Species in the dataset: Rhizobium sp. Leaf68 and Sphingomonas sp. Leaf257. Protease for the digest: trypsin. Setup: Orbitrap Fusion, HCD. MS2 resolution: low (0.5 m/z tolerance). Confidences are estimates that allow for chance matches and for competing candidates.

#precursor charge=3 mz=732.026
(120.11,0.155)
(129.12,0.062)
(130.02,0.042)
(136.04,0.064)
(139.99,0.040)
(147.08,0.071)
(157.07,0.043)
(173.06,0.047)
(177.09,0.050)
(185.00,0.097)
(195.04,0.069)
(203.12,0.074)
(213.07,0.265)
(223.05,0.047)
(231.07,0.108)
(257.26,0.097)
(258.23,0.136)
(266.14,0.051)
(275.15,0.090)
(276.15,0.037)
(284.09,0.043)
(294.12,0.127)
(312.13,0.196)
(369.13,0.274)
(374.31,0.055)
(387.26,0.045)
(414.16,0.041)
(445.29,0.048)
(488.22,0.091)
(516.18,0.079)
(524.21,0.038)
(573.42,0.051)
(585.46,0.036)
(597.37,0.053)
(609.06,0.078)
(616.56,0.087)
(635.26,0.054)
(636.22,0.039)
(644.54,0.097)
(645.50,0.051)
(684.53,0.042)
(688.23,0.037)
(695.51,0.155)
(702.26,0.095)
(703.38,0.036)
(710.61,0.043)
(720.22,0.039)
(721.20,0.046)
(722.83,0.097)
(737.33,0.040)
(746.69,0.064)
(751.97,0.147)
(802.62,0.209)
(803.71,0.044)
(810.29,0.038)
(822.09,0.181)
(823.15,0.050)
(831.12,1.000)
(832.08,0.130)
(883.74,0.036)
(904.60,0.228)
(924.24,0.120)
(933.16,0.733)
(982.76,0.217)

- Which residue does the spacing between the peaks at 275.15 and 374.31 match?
  Taking the difference yields 99.16, in agreement with valine (V), residue mass 99.07.

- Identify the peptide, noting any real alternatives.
  ETVGFGTLTREGEDEQAVQK
Estimated confidence: 99%

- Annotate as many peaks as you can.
  y15++ (831.12) | y17++ (933.16) | b4-H2O (369.13) | b2-H2O (213.07) | y16++ (904.60) | y18++ (982.76) | y14++ or b15-H2O++ (802.62) | b3-H2O (312.13) | y15-H2O++ (822.09) | y12++ (695.51) | imm. F (120.11) | y13++ (751.97) | y2-NH3 (258.23) | b2 (231.07) | y2-H2O (257.26) | y6 (702.26) | y2 (275.15) | b5-H2O (516.18) | a2 (203.12) | y1 (147.08) | y3 (374.31) | y4 (445.29) | b4 (387.26) | y6 M+1 (703.38)

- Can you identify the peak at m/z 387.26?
  The identity of the m/z 387.26 peak is b4: the first 4 residues (ETVG), charge 1+.

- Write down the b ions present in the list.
  b2 and b4.